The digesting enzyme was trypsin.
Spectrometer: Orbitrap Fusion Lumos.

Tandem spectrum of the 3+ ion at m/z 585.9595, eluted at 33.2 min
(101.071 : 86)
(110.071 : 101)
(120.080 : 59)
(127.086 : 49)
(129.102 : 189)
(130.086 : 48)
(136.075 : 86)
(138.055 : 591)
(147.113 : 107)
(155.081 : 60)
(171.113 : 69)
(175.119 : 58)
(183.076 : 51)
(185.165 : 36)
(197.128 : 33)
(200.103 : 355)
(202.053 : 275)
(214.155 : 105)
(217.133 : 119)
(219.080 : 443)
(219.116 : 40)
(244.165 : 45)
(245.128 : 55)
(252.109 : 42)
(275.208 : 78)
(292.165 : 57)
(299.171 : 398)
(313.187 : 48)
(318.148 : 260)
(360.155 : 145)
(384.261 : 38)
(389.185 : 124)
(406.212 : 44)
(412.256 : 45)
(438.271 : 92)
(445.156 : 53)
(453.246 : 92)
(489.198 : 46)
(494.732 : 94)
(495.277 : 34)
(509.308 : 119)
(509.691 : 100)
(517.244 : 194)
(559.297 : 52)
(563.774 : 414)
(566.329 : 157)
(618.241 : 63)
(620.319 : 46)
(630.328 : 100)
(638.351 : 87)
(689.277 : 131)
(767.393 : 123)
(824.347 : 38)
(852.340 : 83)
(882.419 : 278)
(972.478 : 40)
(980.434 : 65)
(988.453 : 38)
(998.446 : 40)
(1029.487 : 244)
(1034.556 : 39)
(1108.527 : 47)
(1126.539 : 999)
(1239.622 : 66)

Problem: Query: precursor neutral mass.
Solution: Taking the proton mass 1.00728 off the m/z and then multiplying by 3 gives 1754.857 Da.

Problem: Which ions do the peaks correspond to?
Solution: y9 at 1126.54, b2 at 219.08, y9^2+ at 563.77, internal-VAQ at 299.17, internal-AQ at 200.10, y7 at 882.42, b3 at 318.15, y8 at 1029.49, b5 at 517.24, y1-H2O at 129.10, b6-CH4SO at 566.33, internal-PFD at 360.16, internal-PFDEEA at 689.28, b4 at 389.19, y6 at 767.39, y4 at 509.31, internal-PF-CO at 217.13, y1 at 147.11, b6 at 630.33, y3 at 438.27, b5-CH4SO at 453.25, y5 at 638.35, Imm-Q at 101.07, Imm-Y at 136.08, y2 at 275.21, internal-VA at 171.11, y10 at 1239.62, internal-PFDEE at 618.24, b2-CH4SO at 155.08, Imm-F at 120.08, internal-YK at 292.17, internal-PF at 245.13, internal-DEEA at 445.16, internal-AQI at 313.19, y1-NH3 at 130.09, y9-H2O at 1108.53, internal-PFDE at 489.20, y10^2+ at 620.32, internal-VAQI at 412.26

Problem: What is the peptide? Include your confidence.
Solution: AM(+15.99)VAQIPFDEEAYKK, probability 99%

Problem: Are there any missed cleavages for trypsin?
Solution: Cleavage was missed after K14, for a total of 1.